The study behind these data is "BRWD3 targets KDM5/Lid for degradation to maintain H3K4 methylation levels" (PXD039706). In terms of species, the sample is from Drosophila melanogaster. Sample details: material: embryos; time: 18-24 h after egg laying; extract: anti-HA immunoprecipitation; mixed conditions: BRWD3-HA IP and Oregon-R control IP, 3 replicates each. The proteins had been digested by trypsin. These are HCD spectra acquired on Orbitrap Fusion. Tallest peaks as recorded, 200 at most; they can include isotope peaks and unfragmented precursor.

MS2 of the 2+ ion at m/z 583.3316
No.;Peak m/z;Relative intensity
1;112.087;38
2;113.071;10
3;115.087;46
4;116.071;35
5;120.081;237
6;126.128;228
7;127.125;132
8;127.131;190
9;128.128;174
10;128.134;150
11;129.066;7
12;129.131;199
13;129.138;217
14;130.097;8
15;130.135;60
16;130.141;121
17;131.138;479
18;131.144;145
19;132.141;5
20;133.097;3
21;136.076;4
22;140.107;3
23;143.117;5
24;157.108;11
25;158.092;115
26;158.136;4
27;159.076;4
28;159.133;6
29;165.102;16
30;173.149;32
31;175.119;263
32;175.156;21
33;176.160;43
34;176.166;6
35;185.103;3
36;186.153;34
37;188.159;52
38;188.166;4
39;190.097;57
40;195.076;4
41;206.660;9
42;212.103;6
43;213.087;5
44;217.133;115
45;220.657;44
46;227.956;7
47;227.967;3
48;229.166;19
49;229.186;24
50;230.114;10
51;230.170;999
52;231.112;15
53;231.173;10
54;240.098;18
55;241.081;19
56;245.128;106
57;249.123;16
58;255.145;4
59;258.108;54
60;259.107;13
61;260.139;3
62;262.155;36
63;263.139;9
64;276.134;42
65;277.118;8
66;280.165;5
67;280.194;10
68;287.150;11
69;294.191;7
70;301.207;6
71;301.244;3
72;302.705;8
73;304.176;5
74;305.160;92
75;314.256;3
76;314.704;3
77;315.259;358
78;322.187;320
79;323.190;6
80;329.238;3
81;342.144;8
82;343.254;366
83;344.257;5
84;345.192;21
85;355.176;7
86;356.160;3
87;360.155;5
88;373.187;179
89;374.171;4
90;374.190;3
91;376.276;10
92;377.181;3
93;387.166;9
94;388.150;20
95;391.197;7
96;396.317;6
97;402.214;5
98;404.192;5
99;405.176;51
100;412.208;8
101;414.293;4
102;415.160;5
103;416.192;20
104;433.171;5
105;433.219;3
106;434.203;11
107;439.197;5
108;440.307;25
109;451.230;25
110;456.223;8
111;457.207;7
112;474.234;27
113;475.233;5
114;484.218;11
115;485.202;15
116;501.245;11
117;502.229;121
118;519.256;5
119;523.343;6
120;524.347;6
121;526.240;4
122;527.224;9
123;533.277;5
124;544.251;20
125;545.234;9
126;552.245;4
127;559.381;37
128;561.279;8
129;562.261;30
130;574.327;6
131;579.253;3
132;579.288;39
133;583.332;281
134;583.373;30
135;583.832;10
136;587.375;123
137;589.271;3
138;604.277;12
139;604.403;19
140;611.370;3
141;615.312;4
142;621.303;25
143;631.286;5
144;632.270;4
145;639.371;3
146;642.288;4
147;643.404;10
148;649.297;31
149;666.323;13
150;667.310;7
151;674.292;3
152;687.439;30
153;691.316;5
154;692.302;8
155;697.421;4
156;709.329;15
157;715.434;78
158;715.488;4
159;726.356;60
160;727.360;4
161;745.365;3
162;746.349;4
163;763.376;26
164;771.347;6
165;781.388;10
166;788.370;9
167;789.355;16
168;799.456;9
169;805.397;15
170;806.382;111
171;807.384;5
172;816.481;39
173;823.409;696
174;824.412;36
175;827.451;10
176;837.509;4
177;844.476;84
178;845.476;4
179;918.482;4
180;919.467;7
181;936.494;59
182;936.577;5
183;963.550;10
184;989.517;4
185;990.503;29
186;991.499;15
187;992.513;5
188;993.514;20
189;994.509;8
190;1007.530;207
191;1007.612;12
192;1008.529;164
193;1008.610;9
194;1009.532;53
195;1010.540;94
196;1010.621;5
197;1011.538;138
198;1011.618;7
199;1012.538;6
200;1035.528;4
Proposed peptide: [+229.1629]-IPFQEFR - 0.99
Modified residues: a TMT 6/10/11-plex tag on the N-terminus; Calculated monoisotopic mass: 1164.6494 Da; Precursor mass error: -0.7 ppm; Matched intensity: 78%; Cleavages seen: 6 of 6; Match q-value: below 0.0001; Residues the ladder does not order: none
Ion assignments:
mz,ion
112.087,R-NH3 immonium
120.081,F immonium
126.128,reporter ion
127.125,reporter ion
127.131,reporter ion
128.128,reporter ion
128.134,reporter ion
129.131,reporter ion
129.138,reporter ion
130.135,reporter ion
130.141,reporter ion
131.138,reporter ion
131.144,reporter ion
132.141,reporter ion M+1
157.108,y1-H2O+
158.092,y1-NH3+
175.119,y1+
217.133,internal PF-CO
230.114,internal QE-CO
230.170,intact tag
231.173,intact tag M+1
240.098,internal QE-H2O
245.128,internal PF
249.123,internal EF-CO
258.108,internal QE
259.107,internal EF-H2O
276.134,internal FQ
277.118,internal EF
304.176,y2-H2O+
305.160,y2-NH3+
315.259,a1+
322.187,y2+
323.190,y2+ M+1
343.254,b1+
344.257,b1+ M+1
373.187,internal PFQ
374.190,internal PFQ M+1
387.166,internal FQE-H2O
405.176,internal FQE
412.208,y6++
433.219,y3-H2O+
434.203,y3-NH3+
440.307,b2+
451.230,y3+
502.229,internal PFQE
552.245,internal FQEF
559.381,a3+
561.279,y4-H2O+
562.261,y4-NH3+
574.327,precursor-H2O++
579.288,y4+
583.332,precursor++
583.832,precursor++ M+1
587.375,b3+
649.297,internal PFQEF
687.439,a4+
697.421,b4-H2O+
709.329,y5-NH3+
715.434,b4+
726.356,y5+
727.360,y5+ M+1
805.397,y6-H2O+
806.382,y6-NH3+
807.384,y6-NH3+ M+1
816.481,a5+
823.409,y6+
824.412,y6+ M+1
827.451,b5-NH3+
844.476,b5+
845.476,b5+ M+1